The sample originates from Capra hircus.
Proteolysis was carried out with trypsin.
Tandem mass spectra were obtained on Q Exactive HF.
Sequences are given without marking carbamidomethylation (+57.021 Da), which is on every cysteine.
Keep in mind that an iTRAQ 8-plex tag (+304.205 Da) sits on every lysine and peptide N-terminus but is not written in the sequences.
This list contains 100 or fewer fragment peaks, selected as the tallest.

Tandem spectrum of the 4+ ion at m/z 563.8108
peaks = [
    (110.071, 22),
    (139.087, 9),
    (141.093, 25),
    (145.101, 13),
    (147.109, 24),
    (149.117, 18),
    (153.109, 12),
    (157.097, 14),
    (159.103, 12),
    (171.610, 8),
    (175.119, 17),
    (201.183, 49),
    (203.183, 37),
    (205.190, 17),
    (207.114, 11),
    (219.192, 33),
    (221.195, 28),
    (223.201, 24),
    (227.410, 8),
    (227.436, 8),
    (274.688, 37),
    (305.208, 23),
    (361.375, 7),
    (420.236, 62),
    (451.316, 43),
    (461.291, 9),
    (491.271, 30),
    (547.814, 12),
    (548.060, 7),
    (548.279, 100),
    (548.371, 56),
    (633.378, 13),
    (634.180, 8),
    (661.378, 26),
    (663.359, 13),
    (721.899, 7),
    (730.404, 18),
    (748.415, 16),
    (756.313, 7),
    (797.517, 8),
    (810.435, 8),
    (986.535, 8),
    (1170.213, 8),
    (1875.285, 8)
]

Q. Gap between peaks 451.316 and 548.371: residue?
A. The gap comes to 97.055. The residue that fits is proline (P), residue mass 97.053.

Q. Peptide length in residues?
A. 12 residues.

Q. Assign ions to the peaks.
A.
- 274.688: y2(2+)
- 420.236: b1
- 451.316: y1
- 491.271: b2
- 547.814: parent-CH4SO(4+)
- 548.060: parent-CH4SO(4+) isotope
- 548.371: y2
- 661.378: b4
- 663.359: internal KDD
- 721.899: b8(2+)
- 730.404: b5-H2O
- 748.415: b5
- 810.435: y4

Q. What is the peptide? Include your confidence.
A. DAGLSFKDDM[Oxidation]PK (0.99)

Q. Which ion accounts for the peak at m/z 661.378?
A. Ion b4 is the peak at m/z 661.378: the first 4 residues (DAGL), charge 1+.

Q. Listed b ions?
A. b1, b2, b4, b5 and b8.

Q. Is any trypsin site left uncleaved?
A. n = 1; after K7.

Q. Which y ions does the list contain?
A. y1, y2 and y4.